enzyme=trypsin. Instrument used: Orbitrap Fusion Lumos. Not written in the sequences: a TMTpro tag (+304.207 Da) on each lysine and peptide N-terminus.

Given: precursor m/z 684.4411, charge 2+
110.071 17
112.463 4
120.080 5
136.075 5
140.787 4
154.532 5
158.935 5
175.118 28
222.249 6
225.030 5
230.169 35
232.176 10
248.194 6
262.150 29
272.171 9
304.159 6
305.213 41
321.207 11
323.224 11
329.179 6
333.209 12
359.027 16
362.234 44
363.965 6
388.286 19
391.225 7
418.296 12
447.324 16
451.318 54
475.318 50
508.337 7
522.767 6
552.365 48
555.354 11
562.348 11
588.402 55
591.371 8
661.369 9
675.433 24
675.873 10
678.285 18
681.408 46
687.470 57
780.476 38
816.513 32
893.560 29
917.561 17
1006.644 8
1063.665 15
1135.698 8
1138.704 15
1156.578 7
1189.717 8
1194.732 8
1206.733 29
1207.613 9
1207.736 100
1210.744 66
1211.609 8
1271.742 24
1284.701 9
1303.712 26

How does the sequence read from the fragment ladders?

Given a precursor m/z of 684.4411 and a charge of 2+, the neutral mass equals 1366.868 Da.

Start at 19.018 (water plus a proton) and follow the y series from the C-terminus:
y1 451.318: +432.300 = K(+304.21)
y2 552.365: +101.047 = T
y3 681.408: +129.043 = a gap consistent with E
y4 780.476: +99.068 = V
y5 893.560: +113.084 = L/I
y6 1006.644: +113.084 = L/I
From the final y ion to the full peptide (MH+): 361.23 = G with the terminal +304.21

The b series goes from the N-terminus, and its starting value is a proton (1.007):
b1 362.234: +361.227 = G with the terminal +304.21
b2 475.318: +113.084 = L/I
b3 588.402: +113.084 = L/I
b4 687.470: +99.068 = V
b5 816.513: +129.043 = a gap consistent with E
b6 917.561: +101.048 = T
Step from the final b ion to the whole peptide (MH+ - H2O): 432.30 = K(+304.21)

These singly charged ions give only part of the sequence: GLLV[129.043 Da]TK. L is written for L/I.

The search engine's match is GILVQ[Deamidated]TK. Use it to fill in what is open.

The gap of 129.043 is Q[Deamidated], calculated 129.043.
The whole peptide comes to 1366.868 Da, against 1366.868 measured.

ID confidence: confident
Fragment matches: 687.470 b4, 588.402 b3, 451.318 y1, 475.318 b2, 552.365 y2, 681.408 y3, 362.234 b1, 305.213 cleaved tag, 780.476 y4, 816.513 b5, 893.560 y5, 675.433 parent-H2O²⁺, 917.561 b6, 447.324 a2, 1006.644 y6